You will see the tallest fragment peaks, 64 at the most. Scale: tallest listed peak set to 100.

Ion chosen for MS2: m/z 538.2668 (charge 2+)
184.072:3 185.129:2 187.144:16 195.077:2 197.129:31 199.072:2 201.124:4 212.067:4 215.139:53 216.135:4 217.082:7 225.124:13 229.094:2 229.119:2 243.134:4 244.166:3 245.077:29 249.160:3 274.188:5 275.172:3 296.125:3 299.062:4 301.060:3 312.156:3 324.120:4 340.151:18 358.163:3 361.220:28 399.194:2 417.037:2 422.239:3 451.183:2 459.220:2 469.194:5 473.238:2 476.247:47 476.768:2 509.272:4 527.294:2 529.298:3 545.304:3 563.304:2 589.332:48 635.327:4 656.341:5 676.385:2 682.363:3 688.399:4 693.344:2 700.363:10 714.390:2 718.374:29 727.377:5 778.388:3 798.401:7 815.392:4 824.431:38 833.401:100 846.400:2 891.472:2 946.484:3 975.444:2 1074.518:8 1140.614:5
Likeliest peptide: EIDELDSVR [confident, 99%]
Chemical formula: C44H74N12O19 | Mass error: -0.3 ppm | Explained intensity: 66% | Bonds covered: 7 of 8 | Protein match: Kelch repeat-containing protein 1 (KEL1, P38853) | Taxon: Saccharomyces cerevisiae | Observed mass: 1074.519 Da | Order taken from the database: V8-R9
Marked peaks:
* 201.12 = ID-CO internal
* 215.14 = a2
* 217.08 = DE-CO internal
* 225.12 = b2-H2O
* 229.12 = ID internal
* 243.13 = b2
* 245.08 = DE internal
* 274.19 = y2
* 340.15 = b3-H2O
* 358.16 = b3
* 361.22 = y3
* 459.22 = y4-NH3
* 469.19 = b4-H2O
* 476.25 = y4
* 589.33 = y5
* 700.36 = y6-H2O
* 718.37 = y6
* 815.39 = y7-H2O
* 833.40 = y7
* 946.48 = y8

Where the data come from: Material from Saccharomyces cerevisiae was analysed. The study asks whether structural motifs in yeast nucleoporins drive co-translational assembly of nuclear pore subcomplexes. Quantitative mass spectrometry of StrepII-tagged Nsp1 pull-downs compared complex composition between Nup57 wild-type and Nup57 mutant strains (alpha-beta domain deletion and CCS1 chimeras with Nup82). Recorded for this sample: material: affinity pull-down eluate. The protease used was trypsin. Instrument used: Orbitrap Fusion Lumos. Peaks come from MaxQuant's processed lists, in which most multiply charged fragments are given as 1+.